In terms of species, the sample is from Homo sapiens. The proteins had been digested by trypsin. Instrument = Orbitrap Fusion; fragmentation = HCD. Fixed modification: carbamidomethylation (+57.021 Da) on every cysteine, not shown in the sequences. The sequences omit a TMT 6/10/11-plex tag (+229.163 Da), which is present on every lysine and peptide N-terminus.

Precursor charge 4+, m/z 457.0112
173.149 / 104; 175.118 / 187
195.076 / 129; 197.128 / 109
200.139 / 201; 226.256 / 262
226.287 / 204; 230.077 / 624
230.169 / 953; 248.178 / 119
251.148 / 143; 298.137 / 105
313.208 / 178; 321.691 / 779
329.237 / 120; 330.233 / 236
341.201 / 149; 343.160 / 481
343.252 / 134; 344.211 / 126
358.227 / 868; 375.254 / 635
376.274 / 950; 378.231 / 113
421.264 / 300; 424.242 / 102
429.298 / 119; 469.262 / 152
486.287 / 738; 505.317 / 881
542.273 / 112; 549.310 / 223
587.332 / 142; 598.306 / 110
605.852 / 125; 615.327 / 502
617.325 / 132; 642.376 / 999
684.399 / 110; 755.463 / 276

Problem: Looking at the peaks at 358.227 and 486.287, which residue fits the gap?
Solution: The step is 128.060; glutamine (Q) has residue mass 128.059 and matches it.

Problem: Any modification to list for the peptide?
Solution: Negative.

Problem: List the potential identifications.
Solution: QQELDNLLHEK
Assignment confidence: 99%
Other possibilities: nothing close

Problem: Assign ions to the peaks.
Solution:
* 230.077 = int DN
* 230.169 = cleaved tag
* 251.148 = int LH
* 321.691 = y3^2
* 330.233 = a1
* 343.160 = int LDN
* 358.227 = b1
* 376.274 = y1
* 378.231 = y4^2
* 469.262 = b2-NH3
* 486.287 = b2
* 505.317 = y2
* 549.310 = y7^2
* 587.332 = a3
* 598.306 = b3-NH3
* 605.852 = y8^2
* 615.327 = b3
* 642.376 = y3
* 755.463 = y4

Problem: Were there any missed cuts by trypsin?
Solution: No, none.

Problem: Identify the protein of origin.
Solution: Transducin beta-like protein 3 (TBL3, Q12788), residues 654 to 664.

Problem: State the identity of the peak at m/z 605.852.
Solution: m/z 605.852, ion y8^2, the last 8 residues (LDNLLHEK), charge 2+.